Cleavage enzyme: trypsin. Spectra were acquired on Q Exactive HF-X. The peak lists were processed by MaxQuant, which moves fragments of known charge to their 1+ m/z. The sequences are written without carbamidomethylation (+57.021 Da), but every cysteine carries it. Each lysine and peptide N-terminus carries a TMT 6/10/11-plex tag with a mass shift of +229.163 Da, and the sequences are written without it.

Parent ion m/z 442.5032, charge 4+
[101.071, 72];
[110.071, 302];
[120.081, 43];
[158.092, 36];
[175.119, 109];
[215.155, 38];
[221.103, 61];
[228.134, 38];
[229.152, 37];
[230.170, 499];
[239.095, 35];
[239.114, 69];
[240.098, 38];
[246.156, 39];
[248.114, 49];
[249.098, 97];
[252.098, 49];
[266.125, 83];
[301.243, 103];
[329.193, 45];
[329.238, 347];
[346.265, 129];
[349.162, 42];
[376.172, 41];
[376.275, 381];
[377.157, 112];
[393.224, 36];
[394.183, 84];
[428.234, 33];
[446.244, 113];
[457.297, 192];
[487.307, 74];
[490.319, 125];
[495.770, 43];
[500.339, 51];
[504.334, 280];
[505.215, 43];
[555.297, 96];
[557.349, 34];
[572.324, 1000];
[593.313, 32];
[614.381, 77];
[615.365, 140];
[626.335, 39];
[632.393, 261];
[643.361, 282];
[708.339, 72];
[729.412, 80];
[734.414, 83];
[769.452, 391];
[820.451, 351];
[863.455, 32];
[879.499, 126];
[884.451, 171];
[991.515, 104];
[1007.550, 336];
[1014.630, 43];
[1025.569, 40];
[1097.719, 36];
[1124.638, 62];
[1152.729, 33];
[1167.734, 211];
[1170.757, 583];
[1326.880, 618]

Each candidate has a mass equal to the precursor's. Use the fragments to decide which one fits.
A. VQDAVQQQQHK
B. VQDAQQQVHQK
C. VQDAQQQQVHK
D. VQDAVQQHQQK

D

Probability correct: 99%
Assignments: 101.071 -> immonium Q, 110.071 -> immonium H, 228.134 -> internal-VQ, 230.170 -> tag ion, 266.125 -> internal-QH, 301.243 -> a1, 329.238 -> b1, 376.275 -> y1, 394.183 -> internal-QQH, 457.297 -> b2, 487.307 -> y2-NH3, 504.334 -> y2, 555.297 -> b3-NH3, 572.324 -> b3, 614.381 -> y3-H2O, 615.365 -> y3-NH3, 626.335 -> b4-NH3, 632.393 -> y3, 643.361 -> b4, 769.452 -> y4, 1025.569 -> y6, 1124.638 -> y7